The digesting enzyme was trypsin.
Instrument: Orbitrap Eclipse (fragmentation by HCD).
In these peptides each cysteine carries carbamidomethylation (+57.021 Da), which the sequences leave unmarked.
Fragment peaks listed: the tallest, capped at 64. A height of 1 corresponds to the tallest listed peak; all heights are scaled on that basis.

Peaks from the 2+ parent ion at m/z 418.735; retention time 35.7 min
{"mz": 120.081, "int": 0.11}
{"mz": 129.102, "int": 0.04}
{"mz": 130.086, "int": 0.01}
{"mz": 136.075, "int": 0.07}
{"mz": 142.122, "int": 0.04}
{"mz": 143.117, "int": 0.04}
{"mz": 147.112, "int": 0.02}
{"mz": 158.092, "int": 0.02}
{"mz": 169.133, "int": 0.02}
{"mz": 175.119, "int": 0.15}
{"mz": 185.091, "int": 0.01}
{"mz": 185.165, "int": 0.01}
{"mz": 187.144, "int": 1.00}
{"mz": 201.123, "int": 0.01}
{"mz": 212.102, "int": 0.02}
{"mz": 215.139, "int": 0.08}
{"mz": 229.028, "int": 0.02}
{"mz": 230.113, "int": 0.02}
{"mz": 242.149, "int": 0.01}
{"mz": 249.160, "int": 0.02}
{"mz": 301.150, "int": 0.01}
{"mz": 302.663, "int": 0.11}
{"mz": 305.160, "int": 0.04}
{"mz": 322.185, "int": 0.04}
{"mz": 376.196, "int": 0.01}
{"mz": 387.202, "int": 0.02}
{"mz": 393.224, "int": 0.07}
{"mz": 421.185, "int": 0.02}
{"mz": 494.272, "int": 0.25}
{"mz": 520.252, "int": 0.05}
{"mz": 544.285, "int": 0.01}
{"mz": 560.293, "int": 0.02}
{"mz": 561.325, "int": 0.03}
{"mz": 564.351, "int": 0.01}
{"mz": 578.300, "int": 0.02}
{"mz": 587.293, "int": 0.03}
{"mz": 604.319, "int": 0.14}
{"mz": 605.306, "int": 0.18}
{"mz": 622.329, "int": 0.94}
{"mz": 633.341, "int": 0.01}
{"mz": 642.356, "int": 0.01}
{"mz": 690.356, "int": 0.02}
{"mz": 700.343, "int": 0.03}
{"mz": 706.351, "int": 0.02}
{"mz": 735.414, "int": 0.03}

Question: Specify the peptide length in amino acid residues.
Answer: 7 residues.

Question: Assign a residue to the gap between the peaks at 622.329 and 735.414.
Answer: Spacing 113.085 -> leucine or isoleucine (L/I), residue mass 113.084.

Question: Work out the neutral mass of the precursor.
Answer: Subtract 1.00728 from the m/z and multiply the result by 2: 835.455 Da.

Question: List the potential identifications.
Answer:
- TIQTAFR (99%)

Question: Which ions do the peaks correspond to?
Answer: immonium F (120.081) | y1-17 (158.092) | y1 (175.119) | a2 (187.144) | internal QT-18 (212.102) | b2 (215.139) | internal QT (230.113) | internal IQ (242.149) | internal QTA (301.150) | y5-18^2 (302.663) | y2-17 (305.160) | y2 (322.185) | y3-17 (376.196) | y3 (393.224) | y4 (494.272) | y5-18 (604.319) | y5-17 (605.306) | y5 (622.329) | y6 (735.414)